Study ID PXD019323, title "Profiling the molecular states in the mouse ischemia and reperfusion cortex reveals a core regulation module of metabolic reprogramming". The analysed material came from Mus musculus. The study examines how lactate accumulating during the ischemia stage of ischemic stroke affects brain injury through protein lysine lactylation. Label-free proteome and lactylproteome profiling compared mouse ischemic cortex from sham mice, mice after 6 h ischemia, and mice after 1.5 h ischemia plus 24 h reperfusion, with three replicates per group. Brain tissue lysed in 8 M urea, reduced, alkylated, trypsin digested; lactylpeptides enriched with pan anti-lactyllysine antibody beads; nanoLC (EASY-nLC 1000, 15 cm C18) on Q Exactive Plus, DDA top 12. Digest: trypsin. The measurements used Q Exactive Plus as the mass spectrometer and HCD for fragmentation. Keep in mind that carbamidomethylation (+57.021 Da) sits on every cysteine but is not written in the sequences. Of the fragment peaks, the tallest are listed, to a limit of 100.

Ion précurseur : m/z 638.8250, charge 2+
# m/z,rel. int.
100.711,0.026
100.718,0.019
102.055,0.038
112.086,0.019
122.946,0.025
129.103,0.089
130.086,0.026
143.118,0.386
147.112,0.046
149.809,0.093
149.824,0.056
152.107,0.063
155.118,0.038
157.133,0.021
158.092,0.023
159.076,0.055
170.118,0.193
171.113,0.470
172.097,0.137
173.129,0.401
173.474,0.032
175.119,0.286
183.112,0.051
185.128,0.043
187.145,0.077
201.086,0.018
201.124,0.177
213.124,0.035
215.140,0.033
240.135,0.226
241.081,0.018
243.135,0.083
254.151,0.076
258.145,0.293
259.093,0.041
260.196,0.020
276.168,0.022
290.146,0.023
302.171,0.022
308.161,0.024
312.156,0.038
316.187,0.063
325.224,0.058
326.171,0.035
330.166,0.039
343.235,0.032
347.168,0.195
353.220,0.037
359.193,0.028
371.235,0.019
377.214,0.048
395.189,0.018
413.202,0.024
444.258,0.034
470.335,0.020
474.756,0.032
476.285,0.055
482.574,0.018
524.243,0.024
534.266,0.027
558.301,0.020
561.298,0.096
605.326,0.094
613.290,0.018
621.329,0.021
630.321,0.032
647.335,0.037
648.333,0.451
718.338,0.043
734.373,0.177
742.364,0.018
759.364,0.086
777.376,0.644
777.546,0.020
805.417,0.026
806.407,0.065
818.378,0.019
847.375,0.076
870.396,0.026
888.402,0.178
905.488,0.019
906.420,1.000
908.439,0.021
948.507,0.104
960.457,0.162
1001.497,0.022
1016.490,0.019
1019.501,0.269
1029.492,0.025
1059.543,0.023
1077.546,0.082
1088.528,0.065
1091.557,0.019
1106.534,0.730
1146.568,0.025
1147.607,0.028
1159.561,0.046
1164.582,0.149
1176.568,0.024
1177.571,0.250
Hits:
1. VASLEESK(hib)GDR	very likely
PTMs: hydroxyisobutyrylation on K8; Monoisotopic mass: 1275.6307 Da; Matched intensity: 69%; Cleavages seen: 10 of 10; Protein match: Cytoskeleton-associated protein 4 (Ckap4, Q8BMK4); Order not fixed by the main ion series: none
Annotated peaks: imm. E = 102.055, imm. R-NH3 = 112.086, a2 = 143.118, y1-NH3 = 158.092, int AS = 159.076, b2 = 171.113, int SL-CO = 173.129, y1 = 175.119, int SL-H2O = 183.112, int SL = 201.124, int LE-CO = 215.140, b3-H2O = 240.135, int EE-H2O = 241.081, int LE = 243.135, b3 = 258.145, int EE = 259.093, y2 = 290.146, int SK(hib) = 302.171, int SLE-H2O = 312.156, int SLE = 330.166, y3 = 347.168, b4-H2O = 353.220, int SK(hib)G = 359.193, y4 = 561.298, y5 = 648.333, y6-H2O = 759.364, y6 = 777.376, y7-H2O = 888.402, y7 = 906.420, y8-H2O = 1001.497, y8 = 1019.501, y9-H2O = 1088.528, y9 = 1106.534, y10-H2O = 1159.561, y10 = 1177.571